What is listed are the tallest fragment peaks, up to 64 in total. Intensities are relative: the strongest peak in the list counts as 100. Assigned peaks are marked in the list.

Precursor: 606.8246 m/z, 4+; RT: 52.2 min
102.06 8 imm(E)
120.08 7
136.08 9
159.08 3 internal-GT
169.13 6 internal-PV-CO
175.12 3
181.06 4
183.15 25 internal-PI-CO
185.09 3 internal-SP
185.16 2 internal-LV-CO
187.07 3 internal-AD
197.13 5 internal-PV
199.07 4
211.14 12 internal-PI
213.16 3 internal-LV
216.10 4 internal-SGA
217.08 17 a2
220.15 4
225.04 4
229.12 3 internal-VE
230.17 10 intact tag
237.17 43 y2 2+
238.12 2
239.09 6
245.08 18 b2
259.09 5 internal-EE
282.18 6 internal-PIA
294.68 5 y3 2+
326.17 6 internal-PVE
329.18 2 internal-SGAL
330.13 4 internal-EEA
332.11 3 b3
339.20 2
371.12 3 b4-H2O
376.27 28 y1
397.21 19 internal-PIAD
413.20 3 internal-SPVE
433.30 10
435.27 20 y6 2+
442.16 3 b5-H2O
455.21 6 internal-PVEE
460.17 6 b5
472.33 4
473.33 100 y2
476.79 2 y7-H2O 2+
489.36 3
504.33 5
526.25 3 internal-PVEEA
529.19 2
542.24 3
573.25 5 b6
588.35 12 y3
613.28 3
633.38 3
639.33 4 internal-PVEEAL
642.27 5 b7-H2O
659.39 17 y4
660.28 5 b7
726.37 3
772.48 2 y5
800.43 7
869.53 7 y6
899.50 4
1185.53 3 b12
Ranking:
1. DESGALSPVEEALVGTPIADPK[TMT6plex] | 99%
Modifications: a TMT 6/10/11-plex tag on K22; Molecular formula: C103[13C]4H175N24[15N]O38; Monoisotopic mass: 2423.2634 Da; Mass error: +2.4 ppm; Explained intensity: 83%; Source protein: Periplasmic [NiFe] hydrogenase large subunit (DQK91_07035, A0A6P1ZIP9); Position in protein: 497-518; Species: Oceanidesulfovibrio marinus; Measured neutral mass: 2423.269 Da; Residues the ladder does not order: D1-E2, G4-A5, P8-A12, L13-T16

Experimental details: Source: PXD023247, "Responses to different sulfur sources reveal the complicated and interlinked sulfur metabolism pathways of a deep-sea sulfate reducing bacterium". The specimen is from Oceanidesulfovibrio marinus. Sample details: run type: fraction series; strain: CS1; material: cells. Proteolysis: trypsin. Instrument used: Q Exactive Plus. Fragmentation used: HCD.